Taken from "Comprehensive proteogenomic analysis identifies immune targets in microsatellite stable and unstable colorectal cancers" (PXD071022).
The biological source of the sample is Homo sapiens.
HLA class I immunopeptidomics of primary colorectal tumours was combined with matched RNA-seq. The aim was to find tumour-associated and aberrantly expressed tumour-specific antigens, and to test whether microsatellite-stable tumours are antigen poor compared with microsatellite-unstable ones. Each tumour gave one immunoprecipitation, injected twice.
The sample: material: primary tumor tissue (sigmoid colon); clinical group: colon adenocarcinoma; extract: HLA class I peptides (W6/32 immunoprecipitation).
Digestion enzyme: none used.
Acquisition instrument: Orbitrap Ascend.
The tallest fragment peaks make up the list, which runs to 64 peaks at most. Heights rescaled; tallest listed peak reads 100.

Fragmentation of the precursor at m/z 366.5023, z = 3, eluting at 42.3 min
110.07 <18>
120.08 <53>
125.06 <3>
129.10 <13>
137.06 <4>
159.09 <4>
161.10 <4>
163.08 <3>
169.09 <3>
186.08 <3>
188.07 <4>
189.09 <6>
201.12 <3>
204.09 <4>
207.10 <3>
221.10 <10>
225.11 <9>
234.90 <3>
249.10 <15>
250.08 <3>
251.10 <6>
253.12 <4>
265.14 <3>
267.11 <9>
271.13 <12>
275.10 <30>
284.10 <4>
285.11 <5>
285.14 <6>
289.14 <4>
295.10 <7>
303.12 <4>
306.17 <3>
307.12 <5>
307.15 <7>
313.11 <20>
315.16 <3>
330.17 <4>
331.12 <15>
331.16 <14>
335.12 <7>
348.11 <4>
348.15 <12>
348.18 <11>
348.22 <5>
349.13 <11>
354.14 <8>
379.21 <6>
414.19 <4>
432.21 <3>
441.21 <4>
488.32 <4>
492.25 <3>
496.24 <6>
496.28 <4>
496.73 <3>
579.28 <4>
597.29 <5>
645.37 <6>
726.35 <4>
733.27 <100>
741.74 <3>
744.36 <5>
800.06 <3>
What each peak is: y2 +SF (253.12) | y4 +KD (496.24) | y5 +T (597.29) | y6 +F (744.36) | y7(2+) +H (441.21) | b3 +SEH (354.14) | y5-H2O (579.28) | y6-H2O (726.35) | y7-H2O(2+) (432.21) | y8-H2O(2+) (496.73) | b7-H2O(2+) (414.19) | a2 (189.09) | FTKD internal (492.25) | immonium H (110.07) | immonium F (120.08)
Top hit: SEHFTKDSF
Confidence: almost certain
Formula: C49H68N12O17 | Calculated mass: 1096.4825 Da | Mass error: +2.3 ppm | Matched intensity: 23% | Backbone bonds with an ion: 5 of 8 | From protein: Peroxynitrite isomerase THAP4 (THAP4, Q8WY91) | Protein's organism: Homo sapiens | Neutral mass: 1096.485 Da | Residues the ladder does not order: S1-E2, K6-D7, S8-F9